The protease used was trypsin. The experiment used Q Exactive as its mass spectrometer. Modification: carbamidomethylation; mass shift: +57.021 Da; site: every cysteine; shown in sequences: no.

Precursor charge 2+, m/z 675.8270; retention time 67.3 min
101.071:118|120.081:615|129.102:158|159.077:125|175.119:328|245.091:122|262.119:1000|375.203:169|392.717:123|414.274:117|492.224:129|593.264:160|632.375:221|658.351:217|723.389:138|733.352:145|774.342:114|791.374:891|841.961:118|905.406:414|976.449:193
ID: FNIANPTTGCQK (0.99)
Modifications: only the fixed ones
Calculated monoisotopic mass: 1349.6398 Da
Precursor error: -0.3 ppm
Intensity explained: 75%
Backbone bonds with an ion: 6 of 11
Neutral mass: 1349.639 Da
Residues the ladder does not order: F1-N2, P6-T7, G9-K12
Explained peaks:
101.071:118 immonium Q|120.081:615 immonium F|129.102:158 y1-H2O|159.077:125 TG internal|175.119:328 ?|245.091:122 b2-NH3|262.119:1000 b2|375.203:169 b3|392.717:123 ?|414.274:117 ?|492.224:129 y4|593.264:160 y5|632.375:221 ?|658.351:217 ?|723.389:138 ?|733.352:145 ?|774.342:114 y7-NH3|791.374:891 y7|841.961:118 ?|905.406:414 y8|976.449:193 y9